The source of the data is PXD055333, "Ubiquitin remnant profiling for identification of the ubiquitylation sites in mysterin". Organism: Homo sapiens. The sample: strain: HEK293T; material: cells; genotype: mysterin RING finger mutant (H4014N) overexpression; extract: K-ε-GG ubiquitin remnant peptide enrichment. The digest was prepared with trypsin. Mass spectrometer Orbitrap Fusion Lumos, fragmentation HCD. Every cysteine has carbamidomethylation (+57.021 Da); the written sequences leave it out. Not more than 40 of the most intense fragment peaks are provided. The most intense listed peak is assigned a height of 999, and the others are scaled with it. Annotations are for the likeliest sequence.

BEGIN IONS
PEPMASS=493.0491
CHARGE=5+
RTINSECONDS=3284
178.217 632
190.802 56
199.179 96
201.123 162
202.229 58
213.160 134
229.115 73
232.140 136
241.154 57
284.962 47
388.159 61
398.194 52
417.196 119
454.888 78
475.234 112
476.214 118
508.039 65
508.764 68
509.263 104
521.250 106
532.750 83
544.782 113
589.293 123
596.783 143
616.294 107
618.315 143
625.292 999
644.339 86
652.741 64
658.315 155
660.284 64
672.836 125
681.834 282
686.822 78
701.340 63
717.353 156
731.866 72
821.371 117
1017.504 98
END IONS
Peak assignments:
m/z 521.250: y4+
m/z 658.315: y5+
m/z 821.371: y6+
m/z 475.234: y7++
m/z 532.750: y8++
m/z 596.783: y10++
m/z 398.194: y10+++
m/z 625.292: y11++
m/z 417.196: y11+++
m/z 681.834: y12++
m/z 454.888: y12+++
m/z 616.294: y11-H2O++
m/z 672.836: y12-H2O++
m/z 213.160: int VI
m/z 388.159: int YHS
Sequences that fit:
#1 LGTEK[GG]EVEVIGGADKYHSVCR, probability 90%
Elemental formula: C104H169N31O36S
Theoretical neutral mass: 2460.2067 Da
Precursor error: +1.0 ppm
Backbone bonds with an ion: 8 of 20
Protein: Thymidine kinase, cytosolic (TK1, P04183)
Measured neutral mass: 2460.209 Da